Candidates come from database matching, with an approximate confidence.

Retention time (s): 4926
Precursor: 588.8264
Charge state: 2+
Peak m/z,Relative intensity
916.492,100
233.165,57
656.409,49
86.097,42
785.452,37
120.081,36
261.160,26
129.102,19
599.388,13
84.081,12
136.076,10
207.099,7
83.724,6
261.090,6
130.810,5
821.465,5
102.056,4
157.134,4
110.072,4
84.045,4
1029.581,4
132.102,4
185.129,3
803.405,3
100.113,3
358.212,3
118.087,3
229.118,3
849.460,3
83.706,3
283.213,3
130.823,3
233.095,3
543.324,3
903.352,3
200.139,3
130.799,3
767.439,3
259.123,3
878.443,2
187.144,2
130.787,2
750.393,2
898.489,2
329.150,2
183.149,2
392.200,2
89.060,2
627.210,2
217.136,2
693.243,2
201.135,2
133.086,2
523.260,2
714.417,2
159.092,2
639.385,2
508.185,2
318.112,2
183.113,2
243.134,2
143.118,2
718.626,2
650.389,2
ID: FIMEGPLTRI
Certainty: very strong, 99%
Close rivals: none in contention
Modifications: none; Elemental formula: C54H89N13O14S; Error: +0.8 ppm; Matched intensity: 71%; Bond coverage: 6 of 9; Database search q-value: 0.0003; Organism: Homo sapiens; Precursor neutral mass: 1175.638 Da
Fragment matches: 132.102 y1 +I, 599.388 y5, 656.409 y6 +G, 785.452 y7 +E, 916.492 y8 +M, 1029.581 y9 +I, 261.160 b2 +FI, 392.200 b3 +M, 639.385 y6-NH3, 767.439 y7-H2O, 898.489 y8-H2O, 233.165 a2, 233.095 ME-CO internal, 261.090 ME internal, 318.112 MEG internal, 84.045 immonium E-H2O, 86.097 immonium L/I, 102.056 immonium E, 120.081 immonium F

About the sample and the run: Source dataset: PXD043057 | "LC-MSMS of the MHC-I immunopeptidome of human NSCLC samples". Species: Homo sapiens. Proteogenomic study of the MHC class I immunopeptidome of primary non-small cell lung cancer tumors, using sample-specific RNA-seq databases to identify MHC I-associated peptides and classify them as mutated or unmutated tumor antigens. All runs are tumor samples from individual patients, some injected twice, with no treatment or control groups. Sample conditions: material: lung tumor tissue; clinical group: non-small cell lung carcinoma; extract: MHC class I immunoprecipitation (W6/32), eluted peptides. These are peptides measured without any protease digest. Instrument of acquisition: orbitrap.